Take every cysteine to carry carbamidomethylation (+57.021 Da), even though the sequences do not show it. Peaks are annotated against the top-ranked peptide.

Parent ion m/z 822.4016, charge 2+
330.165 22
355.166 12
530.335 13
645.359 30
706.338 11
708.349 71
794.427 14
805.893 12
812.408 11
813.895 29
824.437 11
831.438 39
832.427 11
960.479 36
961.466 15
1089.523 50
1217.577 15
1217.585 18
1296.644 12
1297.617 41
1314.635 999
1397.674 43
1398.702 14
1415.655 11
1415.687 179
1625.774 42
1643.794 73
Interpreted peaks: b3 330.165; y4 530.335; y5 645.359; y11(2+) 708.349; parent-17(2+) 813.895; y6 831.438; y7 960.479; y8 1089.523; y9 1217.577; y10-17 1297.617; y10 1314.635; y11-18 1397.674; y11 1415.687; parent 1643.794
First choice: DLTPQEEWDLLER (99%)
Calculated mass: 1642.7839 Da
Mass error: +2.9 ppm
Intensity explained: 90%
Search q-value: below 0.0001
Order not shown by the fragments: D1-L2, L10-R13

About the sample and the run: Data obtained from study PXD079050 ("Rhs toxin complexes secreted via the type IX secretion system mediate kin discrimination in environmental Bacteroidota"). The sample under study is from Chryseobacterium nematophagum. Overnight culture supernatants were filtered and proteins precipitated with TCA, then digested with trypsin by FASP. Peptides were run by nanoLC on a C18 Aurora column coupled to a timsTOF HT in DDA-PASEF mode. The sample: material: culture supernatant (secreted proteins); genotype: wild type; time: overnight culture; extract: TCA precipitation. Protease for the digest: trypsin. Recorded on timsTOF HT.